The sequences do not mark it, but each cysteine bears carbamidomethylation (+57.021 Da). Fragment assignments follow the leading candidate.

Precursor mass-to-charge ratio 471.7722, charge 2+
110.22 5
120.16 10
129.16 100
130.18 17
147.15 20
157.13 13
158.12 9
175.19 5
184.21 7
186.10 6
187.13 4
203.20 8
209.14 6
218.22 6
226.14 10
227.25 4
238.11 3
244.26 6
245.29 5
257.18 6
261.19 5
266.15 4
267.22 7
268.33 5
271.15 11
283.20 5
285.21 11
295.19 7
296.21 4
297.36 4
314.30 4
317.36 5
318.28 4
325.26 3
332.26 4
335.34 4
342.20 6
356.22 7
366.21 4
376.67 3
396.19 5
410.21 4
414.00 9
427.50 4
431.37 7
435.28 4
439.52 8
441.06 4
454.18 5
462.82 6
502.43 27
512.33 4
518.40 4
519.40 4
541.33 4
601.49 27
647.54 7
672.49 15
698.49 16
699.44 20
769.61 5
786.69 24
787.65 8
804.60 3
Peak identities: a2+ at 129.16, y5+ at 502.43, y6+ at 601.49, y8+ at 786.69, y1+ at 147.15, y7+ at 672.49, b2+ at 157.13, b3+ at 271.15, y8+ isotope at 787.65, y4+ at 431.37, b4+ at 342.20, y3+ at 317.36, b6+ at 512.33, a4+ at 314.30, b4-NH3+ at 325.26
Match: GVNAVANAVK (prob. 99%)
Monoisotopic mass: 941.5294 Da
Precursor error: +0.4 ppm
Share of listed intensity explained: 47%
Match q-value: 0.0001
From protein: Chaperonin GroEL (groEL, Q9RWQ9)
Protein positions: 18-27
Taxon: Deinococcus radiodurans
Residues the ladder does not order: G1-V2, A8-V9

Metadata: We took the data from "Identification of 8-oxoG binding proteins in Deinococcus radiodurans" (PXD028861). Sample origin: Deinococcus radiodurans R1 = ATCC 13939 = DSM 20539. Sample details: strain: R1 (ATCC 13939); material: whole-cell lysate; genotype: wild type; treatment: 8-oxoG-modified RNA bait; medium: TGY; time: harvested at OD600 0.8; extract: RNA affinity pull-down eluate. The proteins were cleaved with trypsin. These are HCD spectra. The fragment scans are low resolution (about ±0.5 m/z).